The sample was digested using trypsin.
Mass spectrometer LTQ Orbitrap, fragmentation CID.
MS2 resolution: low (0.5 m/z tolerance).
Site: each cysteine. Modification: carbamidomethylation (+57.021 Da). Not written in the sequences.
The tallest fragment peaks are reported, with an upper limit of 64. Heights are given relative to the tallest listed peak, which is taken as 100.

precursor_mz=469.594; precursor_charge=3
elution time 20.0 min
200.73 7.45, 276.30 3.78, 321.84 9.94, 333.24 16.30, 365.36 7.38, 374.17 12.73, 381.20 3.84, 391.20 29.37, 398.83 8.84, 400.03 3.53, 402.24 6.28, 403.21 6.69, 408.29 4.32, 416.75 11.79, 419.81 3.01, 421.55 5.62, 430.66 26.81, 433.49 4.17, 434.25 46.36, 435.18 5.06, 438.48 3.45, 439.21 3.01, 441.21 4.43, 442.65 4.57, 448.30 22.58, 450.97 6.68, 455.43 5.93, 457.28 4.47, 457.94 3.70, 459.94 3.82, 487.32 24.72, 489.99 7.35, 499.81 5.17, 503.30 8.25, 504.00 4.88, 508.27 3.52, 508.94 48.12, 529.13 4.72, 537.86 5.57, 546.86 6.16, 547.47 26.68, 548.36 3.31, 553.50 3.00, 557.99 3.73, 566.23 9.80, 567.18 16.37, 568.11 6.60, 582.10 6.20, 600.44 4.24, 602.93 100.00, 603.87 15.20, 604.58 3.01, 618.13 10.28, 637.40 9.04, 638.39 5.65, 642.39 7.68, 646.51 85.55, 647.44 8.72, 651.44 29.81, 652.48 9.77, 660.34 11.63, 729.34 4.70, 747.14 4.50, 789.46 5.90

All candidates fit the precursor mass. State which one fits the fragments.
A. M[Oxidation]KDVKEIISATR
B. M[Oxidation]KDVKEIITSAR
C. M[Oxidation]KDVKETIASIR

Candidate B: M[Oxidation]KDVKEIITSAR. Matches (b and y ions) = 14 for A, 16 for B and 10 for C.

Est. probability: 99%
Fragment ions: 333.24 y3; 434.25 y4; 547.47 y5; 660.34 y6; 789.46 y7; 508.94 y9(2+); 566.23 y10(2+); 276.30 b2; 391.20 b3; 430.66 b7(2+); 487.32 b8(2+); 321.84 y6-H2O(2+); 374.17 b6(2+) or b3-NH3; 435.18 y4 iso1; 548.36 y5 iso1